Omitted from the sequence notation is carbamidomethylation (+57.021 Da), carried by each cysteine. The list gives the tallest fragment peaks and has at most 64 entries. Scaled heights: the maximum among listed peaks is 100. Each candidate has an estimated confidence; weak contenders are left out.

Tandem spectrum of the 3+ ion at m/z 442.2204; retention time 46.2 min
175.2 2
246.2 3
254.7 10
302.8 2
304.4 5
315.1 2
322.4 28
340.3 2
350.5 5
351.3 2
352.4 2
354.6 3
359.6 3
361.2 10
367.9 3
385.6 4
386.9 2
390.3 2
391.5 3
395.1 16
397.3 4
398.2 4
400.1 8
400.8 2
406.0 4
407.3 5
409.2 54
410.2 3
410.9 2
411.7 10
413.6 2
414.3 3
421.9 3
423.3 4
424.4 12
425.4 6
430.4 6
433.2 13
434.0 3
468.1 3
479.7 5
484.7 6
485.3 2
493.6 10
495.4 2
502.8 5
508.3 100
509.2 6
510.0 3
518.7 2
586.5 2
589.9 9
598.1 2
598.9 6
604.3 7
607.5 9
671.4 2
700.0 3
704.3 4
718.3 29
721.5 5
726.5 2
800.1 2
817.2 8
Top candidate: GACTLTNVWFR
Est. probability: 99%
Modifications: only the fixed ones
Elemental formula: C59H89N17O16S
Calculated mass: 1323.6394 Da
Precursor error: -0.0 ppm
Explained intensity: 62%
Backbone bonds with an ion: 7 of 10
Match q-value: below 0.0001
Measured neutral mass: 1323.639 Da
Order not shown by the fragments: G1-A2, C3-L5
Peak annotations: y1 175.2; y2 322.4; y3 508.3; y3 2+ 254.7; y4 607.5; y5 721.5; y5 2+ 361.2; y6 2+ 411.7; y9 2+ 598.9; b6 604.3; b7 718.3; b8 2+ 409.2; y9-H2O 2+ 589.9; b8-H2O 2+ 400.1; b9-H2O 2+ 493.6; y3 iso1 509.2

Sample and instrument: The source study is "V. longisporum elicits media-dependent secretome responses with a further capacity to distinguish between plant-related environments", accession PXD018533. In terms of species, the sample is from Verticillium longisporum. The sample: strain: Vl43; material: culture supernatant (exoproteome); medium: simulated xylem medium; time: 4 days in test medium after 4 days pre-culture. The peptides result from digestion with trypsin. Instrument: LTQ Orbitrap Velos, CID. Fragment tolerance: 0.5 m/z.